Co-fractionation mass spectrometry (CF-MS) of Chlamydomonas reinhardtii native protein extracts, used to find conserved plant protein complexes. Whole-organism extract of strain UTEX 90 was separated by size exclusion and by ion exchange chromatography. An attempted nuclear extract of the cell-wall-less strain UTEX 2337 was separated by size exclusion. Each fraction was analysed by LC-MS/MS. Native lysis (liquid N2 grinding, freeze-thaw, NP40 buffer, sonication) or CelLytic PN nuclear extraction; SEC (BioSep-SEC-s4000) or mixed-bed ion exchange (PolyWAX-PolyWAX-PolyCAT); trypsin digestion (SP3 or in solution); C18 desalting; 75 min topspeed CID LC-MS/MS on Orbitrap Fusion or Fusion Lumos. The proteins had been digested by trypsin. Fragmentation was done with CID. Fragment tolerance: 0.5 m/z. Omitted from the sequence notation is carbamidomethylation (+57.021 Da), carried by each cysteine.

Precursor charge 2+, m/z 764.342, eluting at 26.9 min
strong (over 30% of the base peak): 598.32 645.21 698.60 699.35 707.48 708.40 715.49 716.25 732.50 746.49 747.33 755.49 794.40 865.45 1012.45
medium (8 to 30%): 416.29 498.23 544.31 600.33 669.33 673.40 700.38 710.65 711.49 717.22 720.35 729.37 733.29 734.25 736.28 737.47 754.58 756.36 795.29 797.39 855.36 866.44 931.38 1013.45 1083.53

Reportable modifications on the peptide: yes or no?
Yes. Modification entry: oxidation on M6.

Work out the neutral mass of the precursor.
1526.669 Da [(m/z − 1.00728) × 2].

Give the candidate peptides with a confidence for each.
EGEEAM(ox)ASYQQLR
Confidence: very strong

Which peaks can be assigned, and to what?
y3 416.29, y4 544.31, y5 707.48, y6 794.40, y7 865.45, y8 1012.45, y9 1083.53, b7 734.25, b5-H2O 498.23, b6-H2O 645.21, b7-H2O 716.25, parent-H2O^2 755.49, y5+i 708.40, b7-H2O+i 717.22, y6+i 795.29, y7+i 866.44, y8+i 1013.45

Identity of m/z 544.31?
The identity of the m/z 544.31 peak is y4: the last 4 residues (QQLR), charge 1+.

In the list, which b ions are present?
b7.

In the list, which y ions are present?
y3, y4, y5, y6, y7, y8 and y9.